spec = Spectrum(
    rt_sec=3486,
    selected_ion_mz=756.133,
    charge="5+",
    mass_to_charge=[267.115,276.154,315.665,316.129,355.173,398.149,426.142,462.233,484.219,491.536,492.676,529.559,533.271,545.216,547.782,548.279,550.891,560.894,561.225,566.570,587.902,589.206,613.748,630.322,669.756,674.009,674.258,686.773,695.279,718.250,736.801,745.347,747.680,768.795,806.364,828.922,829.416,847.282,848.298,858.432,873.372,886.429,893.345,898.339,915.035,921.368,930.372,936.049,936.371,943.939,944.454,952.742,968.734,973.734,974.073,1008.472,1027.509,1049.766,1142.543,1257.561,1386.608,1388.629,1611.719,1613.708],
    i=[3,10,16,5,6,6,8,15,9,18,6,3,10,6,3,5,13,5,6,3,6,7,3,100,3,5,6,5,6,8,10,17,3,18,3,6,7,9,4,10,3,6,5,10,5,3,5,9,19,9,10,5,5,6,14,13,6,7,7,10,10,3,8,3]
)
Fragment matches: 276.15 y2 | 315.67 y5(2+) | 316.13 internal WE | 355.17 internal PAW | 398.15 a3 | 426.14 b3 | 462.23 y3 | 484.22 internal PAWE | 492.68 b7(2+) | 533.27 y4 | 545.22 b12(3+) | 587.90 b13(3+) | 589.21 b4 | 613.75 b9(2+) | 630.32 y5 | 686.77 b10-17(2+) | 695.28 b10(2+) | 718.25 b5 | 745.35 y6 | 747.68 y18(3+) | 768.80 b11(2+) | 828.92 y13(2+) | 829.42 y13(2+) 13C | 847.28 b6 | 858.43 y7 | 886.43 y14(2+) | 898.34 b20(3+) | 936.05 b21(3+) | 943.94 y15(2+) | 973.73 b22(3+) | 974.07 b22(3+) 13C | 1008.47 y16(2+) | 1049.77 b24(3+) | 1388.63 y22-17(2+)
Rank 1: [+42.0106]-MDHYEEHNKYM[+15.9949]PQEDDWDRDLLLDPAWEK, probability 99%
Molecular formula: C166H234N42O56S2
Backbone bonds with an ion: 21 of 28
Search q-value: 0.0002
Precursor neutral mass: 3775.629 Da

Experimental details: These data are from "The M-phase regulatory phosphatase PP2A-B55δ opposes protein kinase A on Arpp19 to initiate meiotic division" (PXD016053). Species of origin: Xenopus laevis. enzyme=trypsin. Recorded on Q Exactive Plus.